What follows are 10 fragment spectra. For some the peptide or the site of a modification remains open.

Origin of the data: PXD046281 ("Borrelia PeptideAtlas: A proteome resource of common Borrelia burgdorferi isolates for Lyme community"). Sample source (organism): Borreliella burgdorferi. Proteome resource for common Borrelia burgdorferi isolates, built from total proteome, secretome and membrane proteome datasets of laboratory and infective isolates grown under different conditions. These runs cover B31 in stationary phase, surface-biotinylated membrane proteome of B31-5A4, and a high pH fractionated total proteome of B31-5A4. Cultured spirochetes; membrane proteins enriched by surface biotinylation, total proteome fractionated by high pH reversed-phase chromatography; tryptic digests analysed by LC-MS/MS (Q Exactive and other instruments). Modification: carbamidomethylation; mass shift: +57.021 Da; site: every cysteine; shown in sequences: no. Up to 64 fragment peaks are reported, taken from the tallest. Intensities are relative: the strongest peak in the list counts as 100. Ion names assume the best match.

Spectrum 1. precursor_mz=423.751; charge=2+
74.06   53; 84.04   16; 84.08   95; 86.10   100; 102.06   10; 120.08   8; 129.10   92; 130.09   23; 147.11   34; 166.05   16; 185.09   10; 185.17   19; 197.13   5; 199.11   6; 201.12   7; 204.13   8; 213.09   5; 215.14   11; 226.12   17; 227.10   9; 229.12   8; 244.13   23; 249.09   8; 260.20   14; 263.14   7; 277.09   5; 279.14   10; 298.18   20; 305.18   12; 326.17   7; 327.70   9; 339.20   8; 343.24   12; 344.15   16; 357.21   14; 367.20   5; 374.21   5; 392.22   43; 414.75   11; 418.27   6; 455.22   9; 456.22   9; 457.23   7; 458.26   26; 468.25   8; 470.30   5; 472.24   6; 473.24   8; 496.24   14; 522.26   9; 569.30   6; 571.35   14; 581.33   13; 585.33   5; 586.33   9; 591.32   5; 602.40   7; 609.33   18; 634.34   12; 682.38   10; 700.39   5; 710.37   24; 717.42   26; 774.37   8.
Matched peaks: 147.11 is y1; 260.20 is y2; 244.13 is b2; 357.21 is b3; 700.39 is b6; 129.10 is y1-H2O; 130.09 is y1-NH3; 343.24 is y3-H2O; 226.12 is b2-H2O; 227.10 is b2-NH3; 339.20 is b3-H2O; 468.25 is b4-H2O; 569.30 is b5-H2O; 682.38 is b6-H2O; 414.75 is parent-H2O(2+); 74.06 is Imm-T; 84.04 is Imm-E-H2O; 84.08 is Imm-K-NH3; 86.10 is Imm-L/I; 102.06 is Imm-E
Sequences that fit:
1. KN(deam)LETIK | 0.98
Elemental formula: C37H67N9O13 | Cleavages seen: 4 of 6 | Order taken from the database: K1-N2, E4-T5

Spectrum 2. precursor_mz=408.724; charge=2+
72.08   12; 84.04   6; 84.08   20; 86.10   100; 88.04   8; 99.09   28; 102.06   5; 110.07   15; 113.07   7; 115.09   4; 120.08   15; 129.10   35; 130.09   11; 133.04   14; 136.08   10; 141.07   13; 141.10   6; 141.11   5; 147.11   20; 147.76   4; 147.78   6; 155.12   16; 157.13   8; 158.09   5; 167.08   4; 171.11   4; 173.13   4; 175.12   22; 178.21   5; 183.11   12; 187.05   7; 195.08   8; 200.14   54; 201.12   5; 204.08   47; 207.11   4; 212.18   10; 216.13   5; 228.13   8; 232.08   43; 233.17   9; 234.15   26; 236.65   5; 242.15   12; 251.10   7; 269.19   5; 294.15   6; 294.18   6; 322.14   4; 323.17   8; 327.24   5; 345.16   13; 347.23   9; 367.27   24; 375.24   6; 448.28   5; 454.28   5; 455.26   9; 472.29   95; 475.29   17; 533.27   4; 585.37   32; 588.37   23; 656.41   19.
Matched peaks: 147.11 is y1; 234.15 is y2; 347.23 is y3; 475.29 is y4; 588.37 is y5; 129.10 is y1-H2O; 130.09 is y1-NH3; 216.13 is y2-H2O; 84.04 is Imm-Q-NH3; 84.08 is Imm-K-NH3; 86.10 is Imm-L/I
Sequences that fit:
1. (ac)-AN(deam)IQISK | 0.90
Elemental formula: C35H61N9O13 | Cleavages seen: 5 of 6 | Order taken from the database: A1-N2

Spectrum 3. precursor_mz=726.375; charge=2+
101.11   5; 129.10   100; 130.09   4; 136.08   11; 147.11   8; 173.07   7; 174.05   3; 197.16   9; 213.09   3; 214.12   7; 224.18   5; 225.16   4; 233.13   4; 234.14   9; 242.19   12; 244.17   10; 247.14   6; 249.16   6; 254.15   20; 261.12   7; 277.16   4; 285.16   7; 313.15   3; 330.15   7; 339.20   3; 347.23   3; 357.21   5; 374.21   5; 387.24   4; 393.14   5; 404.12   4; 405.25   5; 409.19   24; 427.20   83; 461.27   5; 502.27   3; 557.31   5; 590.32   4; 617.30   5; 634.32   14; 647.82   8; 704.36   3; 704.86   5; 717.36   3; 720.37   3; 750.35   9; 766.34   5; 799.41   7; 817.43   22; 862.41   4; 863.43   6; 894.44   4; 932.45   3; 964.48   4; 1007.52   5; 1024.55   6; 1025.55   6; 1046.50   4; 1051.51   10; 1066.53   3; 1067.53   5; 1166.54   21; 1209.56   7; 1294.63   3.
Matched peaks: 147.11 is y1; 234.14 is y2; 347.23 is y3; 461.27 is y4; 590.32 is y5; 750.35 is y6; 863.43 is y7; 964.48 is y8; 1051.51 is y9; 1166.54 is y10; 1294.63 is y11; 647.82 is y11(2+); 129.10 is y1-H2O; 130.09 is y1-NH3; 101.11 is Imm-K
Sequences that fit:
1. (ac)-LKDSTLCENLSK isolated at M+2 | 0.90
Elemental formula: C60H104N16O23S | Cleavages seen: 11 of 11 | Order taken from the database: none

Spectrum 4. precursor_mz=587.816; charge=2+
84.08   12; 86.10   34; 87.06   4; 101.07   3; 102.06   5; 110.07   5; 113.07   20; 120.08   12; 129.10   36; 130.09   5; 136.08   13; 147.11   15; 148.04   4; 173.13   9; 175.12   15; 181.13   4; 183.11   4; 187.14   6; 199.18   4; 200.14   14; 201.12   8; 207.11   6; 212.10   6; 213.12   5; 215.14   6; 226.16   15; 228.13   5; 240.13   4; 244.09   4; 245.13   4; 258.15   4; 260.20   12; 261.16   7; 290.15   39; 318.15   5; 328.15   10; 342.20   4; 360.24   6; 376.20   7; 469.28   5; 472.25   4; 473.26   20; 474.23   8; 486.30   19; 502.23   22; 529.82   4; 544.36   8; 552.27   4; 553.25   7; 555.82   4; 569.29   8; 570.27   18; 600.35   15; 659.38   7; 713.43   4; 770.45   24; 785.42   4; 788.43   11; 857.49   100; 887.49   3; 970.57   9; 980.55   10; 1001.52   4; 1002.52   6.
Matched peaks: none made
Sequences that fit: no peptide assigned

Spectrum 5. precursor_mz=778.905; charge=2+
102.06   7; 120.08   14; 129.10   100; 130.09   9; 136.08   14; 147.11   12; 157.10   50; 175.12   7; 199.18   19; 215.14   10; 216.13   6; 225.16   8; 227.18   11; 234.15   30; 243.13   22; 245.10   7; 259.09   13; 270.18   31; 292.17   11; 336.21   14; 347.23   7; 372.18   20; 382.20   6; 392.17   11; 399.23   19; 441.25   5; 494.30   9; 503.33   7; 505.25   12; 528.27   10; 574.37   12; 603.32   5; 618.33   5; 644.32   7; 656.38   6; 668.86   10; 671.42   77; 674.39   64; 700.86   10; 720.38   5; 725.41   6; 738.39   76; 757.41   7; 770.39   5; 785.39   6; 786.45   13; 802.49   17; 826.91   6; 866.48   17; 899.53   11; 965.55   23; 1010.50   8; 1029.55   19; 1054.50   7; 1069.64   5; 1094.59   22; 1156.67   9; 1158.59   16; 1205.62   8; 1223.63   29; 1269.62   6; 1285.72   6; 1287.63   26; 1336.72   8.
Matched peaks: 147.11 is y1; 234.15 is y2; 347.23 is y3; 494.30 is y4; 738.39 is y6; 866.48 is y7; 1029.55 is y8; 1158.59 is y9; 1287.63 is y10; 644.32 is y10(2+); 700.86 is y11(2+); 129.10 is y1-H2O; 130.09 is y1-NH3; 216.13 is y2-H2O; 674.39 is y6-CH4SO; 720.38 is y6-H2O; 802.49 is y7-CH4SO; 965.55 is y8-CH4SO; 1094.59 is y9-CH4SO; 1223.63 is y10-CH4SO; 1269.62 is y10-H2O; 1336.72 is y11-CH4SO; 668.86 is y11-CH4SO(2+); 372.18 is internal IEE; 392.17 is internal PM(ox)F; 505.25 is internal PM(ox)FL; 102.06 is Imm-E; 120.08 is Imm-F; 136.08 is Imm-Y
Sequences that fit:
1. (ac)-IIEEYKPM(ox)FLSK isolated at M+1 | 0.90
Elemental formula: C73H114N14O21S | Cleavages seen: 10 of 11 | Order taken from the database: P7-M8

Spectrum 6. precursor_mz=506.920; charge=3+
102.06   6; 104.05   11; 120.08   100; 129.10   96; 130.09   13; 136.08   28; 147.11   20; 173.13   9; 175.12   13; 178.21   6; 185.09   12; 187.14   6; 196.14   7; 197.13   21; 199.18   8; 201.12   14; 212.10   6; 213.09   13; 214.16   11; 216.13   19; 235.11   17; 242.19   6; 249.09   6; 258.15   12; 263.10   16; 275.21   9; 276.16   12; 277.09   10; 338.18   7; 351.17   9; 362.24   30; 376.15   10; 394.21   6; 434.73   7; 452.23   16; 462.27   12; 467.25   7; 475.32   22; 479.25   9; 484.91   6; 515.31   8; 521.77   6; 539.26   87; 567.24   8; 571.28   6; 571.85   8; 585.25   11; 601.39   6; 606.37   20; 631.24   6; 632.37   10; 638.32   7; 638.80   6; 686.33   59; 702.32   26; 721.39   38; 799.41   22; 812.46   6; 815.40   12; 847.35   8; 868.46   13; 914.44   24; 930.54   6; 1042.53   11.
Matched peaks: 175.12 is y1; 338.18 is y2; 452.23 is y3; 539.26 is y4; 686.33 is y5; 799.41 is y6; 914.44 is y7; 1042.53 is y8; 521.77 is y8(2+); 638.80 is y10(2+); 702.32 is b6-NH3; 351.17 is b6-H2O(2+); 815.40 is b7-NH3; 214.16 is a2; 173.13 is internal LS-CO; 201.12 is internal LS; 235.11 is internal FS; 104.05 is Imm-M; 120.08 is Imm-F; 136.08 is Imm-Y
Sequences that fit:
1. QLSM(ox)KDLFSNYR isolated at M+1 | 0.98
Elemental formula: C66H104N18O21S | Cleavages seen: 9 of 11 | Order taken from the database: Q1-L2, S3-M4

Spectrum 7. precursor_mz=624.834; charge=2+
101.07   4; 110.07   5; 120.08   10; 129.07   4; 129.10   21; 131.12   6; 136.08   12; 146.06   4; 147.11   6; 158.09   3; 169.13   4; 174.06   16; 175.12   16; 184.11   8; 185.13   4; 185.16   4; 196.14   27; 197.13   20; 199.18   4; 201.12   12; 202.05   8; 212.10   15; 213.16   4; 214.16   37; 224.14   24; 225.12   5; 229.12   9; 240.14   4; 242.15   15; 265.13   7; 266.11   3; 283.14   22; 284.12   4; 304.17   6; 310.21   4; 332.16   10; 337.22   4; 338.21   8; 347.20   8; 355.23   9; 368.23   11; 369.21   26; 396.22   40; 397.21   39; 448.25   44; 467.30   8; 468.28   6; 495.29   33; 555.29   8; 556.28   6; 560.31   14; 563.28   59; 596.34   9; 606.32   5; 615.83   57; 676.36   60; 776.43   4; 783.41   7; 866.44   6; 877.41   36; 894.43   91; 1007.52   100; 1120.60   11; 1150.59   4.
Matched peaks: none made
Sequences that fit: not identified

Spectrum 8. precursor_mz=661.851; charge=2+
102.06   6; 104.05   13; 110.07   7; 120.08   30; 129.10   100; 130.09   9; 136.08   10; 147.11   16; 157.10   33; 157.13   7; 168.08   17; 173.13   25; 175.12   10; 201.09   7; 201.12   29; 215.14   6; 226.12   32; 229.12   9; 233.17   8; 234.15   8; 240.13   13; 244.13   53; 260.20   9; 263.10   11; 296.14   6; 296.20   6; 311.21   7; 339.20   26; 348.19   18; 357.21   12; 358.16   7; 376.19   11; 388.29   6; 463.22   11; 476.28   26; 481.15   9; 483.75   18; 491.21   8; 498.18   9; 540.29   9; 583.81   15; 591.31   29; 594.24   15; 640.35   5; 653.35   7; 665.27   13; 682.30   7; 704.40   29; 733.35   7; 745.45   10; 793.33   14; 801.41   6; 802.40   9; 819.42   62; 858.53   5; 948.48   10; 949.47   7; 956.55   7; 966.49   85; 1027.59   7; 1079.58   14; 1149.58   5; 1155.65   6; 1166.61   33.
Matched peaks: 147.11 is y1; 234.15 is y2; 348.19 is y3; 476.28 is y4; 591.31 is y5; 704.40 is y6; 819.42 is y7; 966.49 is y8; 483.75 is y8(2+); 1079.58 is y9; 540.29 is y9(2+); 1166.61 is y10; 583.81 is y10(2+); 129.10 is y1-H2O; 130.09 is y1-NH3; 801.41 is y7-H2O; 802.40 is y7-NH3; 948.48 is y8-H2O; 949.47 is y8-NH3; 1149.58 is y10-NH3; 215.14 is a2; 173.13 is internal SL-CO; 201.12 is internal SL; 229.12 is internal DI; 244.13 is internal DK; 263.10 is internal FD; 357.21 is internal IDK; 376.19 is internal LFD; 463.22 is internal SLFD; 491.21 is internal FDID; 120.08 is Imm-F
Sequences that fit:
1. (ac)-ISLFDIDKNSK isolated at M+1 | 0.90
Elemental formula: C59H96N14O20 | Cleavages seen: 10 of 10 | Order taken from the database: none

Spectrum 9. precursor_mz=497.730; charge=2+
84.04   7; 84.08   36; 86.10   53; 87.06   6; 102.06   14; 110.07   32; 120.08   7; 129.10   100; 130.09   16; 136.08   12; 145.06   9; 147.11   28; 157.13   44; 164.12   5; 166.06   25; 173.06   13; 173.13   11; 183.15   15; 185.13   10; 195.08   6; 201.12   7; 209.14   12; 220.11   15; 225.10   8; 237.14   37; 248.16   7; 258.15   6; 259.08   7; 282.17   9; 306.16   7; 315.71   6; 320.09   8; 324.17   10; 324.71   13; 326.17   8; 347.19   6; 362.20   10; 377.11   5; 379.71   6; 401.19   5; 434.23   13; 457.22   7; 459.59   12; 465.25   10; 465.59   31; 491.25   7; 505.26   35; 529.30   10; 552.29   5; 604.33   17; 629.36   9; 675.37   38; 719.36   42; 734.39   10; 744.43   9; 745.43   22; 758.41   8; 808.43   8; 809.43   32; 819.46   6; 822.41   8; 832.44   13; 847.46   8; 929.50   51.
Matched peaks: 147.11 is y1; 347.19 is y3; 434.23 is y4; 505.26 is y5; 675.37 is y7; 822.41 is y8; 129.10 is y1-H2O; 130.09 is y1-NH3; 258.15 is y2-H2O; 758.41 is y8-CH4SO; 84.04 is Imm-E-H2O; 84.08 is Imm-K-NH3; 86.10 is Imm-L/I; 102.06 is Imm-E
Sequences that fit:
1. (ac)-EM(ox)GIASAEK isolated at M+1 | 0.90
Elemental formula: C40H68N10O17S | Cleavages seen: 6 of 8 | Order taken from the database: G3-I4, A7-E8

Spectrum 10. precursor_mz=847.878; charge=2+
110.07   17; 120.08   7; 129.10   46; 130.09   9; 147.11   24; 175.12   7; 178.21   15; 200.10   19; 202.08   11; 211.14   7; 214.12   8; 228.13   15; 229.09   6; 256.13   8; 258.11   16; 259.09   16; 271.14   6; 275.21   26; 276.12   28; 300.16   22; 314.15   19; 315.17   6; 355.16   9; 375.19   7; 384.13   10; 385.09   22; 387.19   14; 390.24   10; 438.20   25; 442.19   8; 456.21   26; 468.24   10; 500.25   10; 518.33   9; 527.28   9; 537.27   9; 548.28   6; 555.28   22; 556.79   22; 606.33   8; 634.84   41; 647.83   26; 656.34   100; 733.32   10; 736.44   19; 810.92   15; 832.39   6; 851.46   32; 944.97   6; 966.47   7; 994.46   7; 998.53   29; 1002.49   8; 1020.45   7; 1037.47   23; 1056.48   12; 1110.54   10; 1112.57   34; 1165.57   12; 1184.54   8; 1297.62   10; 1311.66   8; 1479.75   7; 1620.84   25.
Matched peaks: none made
Sequences that fit: no peptide assigned